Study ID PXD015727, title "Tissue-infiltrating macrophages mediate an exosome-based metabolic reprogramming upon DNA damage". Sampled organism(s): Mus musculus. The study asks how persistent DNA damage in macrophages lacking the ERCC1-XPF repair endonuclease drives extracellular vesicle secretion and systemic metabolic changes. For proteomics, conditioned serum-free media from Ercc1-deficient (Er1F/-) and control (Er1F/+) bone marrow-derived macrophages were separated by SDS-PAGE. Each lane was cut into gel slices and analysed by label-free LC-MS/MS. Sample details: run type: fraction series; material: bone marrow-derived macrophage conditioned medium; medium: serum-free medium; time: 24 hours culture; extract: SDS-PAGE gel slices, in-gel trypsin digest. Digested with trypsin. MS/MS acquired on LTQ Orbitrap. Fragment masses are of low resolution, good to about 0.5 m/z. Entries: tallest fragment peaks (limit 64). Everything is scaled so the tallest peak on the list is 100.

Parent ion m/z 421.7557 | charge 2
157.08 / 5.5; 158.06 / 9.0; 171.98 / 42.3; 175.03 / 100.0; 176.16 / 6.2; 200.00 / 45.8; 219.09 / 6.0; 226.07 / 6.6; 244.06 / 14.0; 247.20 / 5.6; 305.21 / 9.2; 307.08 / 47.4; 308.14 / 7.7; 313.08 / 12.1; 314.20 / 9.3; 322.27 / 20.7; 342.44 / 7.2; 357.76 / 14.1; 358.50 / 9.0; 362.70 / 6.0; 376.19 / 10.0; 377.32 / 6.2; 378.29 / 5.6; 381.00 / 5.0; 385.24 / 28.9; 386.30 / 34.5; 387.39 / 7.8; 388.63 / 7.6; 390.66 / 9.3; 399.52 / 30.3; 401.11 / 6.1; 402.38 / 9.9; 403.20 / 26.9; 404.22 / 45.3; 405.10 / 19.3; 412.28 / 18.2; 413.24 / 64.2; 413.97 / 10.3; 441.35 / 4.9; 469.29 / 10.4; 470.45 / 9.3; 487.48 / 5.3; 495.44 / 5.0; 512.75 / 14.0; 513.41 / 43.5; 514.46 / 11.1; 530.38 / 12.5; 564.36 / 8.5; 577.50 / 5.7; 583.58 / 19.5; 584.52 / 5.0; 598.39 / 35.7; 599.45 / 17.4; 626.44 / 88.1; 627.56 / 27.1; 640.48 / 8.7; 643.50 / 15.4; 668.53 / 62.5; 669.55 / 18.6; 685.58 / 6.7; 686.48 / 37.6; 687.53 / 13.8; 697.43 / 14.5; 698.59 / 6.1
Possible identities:
* [+57.0215]-AALQARR - 75%
* none of these - 25%
Neutral mass: 841.497 Da
Ion assignments: 157.08 (y1-H2O) | 158.06 (y1-NH3) | 171.98 (a2) | 175.03 (y1) | 200.00 (b2) | 313.08 (b3) | 322.27 (y5²⁺) | 357.76 (y6²⁺) | 385.24 (y3-NH3) | 402.38 (y3) | 441.35 (b4) | 530.38 (y4) | 643.50 (y5) | 668.53 (b6) | 669.55 (b6 M+1) | 697.43 (y6-NH3) | 698.59 (y6-NH3 M+1)